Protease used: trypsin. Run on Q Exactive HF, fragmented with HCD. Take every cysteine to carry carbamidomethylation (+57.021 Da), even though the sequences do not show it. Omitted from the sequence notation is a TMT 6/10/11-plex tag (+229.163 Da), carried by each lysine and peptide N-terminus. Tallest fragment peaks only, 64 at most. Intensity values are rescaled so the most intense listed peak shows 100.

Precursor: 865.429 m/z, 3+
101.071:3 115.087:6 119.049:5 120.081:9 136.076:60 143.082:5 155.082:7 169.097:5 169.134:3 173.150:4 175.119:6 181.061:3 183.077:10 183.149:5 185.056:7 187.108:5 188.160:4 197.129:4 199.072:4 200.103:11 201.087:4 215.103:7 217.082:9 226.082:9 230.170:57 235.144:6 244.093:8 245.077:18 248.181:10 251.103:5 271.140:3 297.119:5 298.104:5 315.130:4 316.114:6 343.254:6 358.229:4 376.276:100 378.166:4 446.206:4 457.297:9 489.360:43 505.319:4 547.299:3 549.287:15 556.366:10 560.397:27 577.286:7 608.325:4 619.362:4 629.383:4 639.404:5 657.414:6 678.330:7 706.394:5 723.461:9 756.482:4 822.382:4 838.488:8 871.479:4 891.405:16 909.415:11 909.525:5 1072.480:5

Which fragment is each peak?
mz,ion
376.276,y1 +K
489.360,y2 +L
560.397,y3 +A
723.461,y4 +Y
838.488,y5 +D
909.525,y6 +A
549.287,b3 +FGD
678.330,b4 +E
822.382,b6 +SG
909.415,b7 +S
1072.480,b8 +Y
891.405,b7-H2O
115.087,int. AA-CO
143.082,int. AA
183.077,int. EA-H2O
187.108,int. VD-CO
199.072,int. ES-H2O
200.103,int. AQ
201.087,int. EA
215.103,int. VD
217.082,int. ES
245.077,int. DE
251.103,int. SY
271.140,int. AAQ
298.104,int. DEA-H2O
315.130,int. QAD
316.114,int. DEA
378.166,int. YVD
101.071,immonium Q
120.081,immonium F
136.076,immonium Y
230.170,intact tag

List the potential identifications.
FGDESGSYVDEAAQADYALK
Match probability: 99%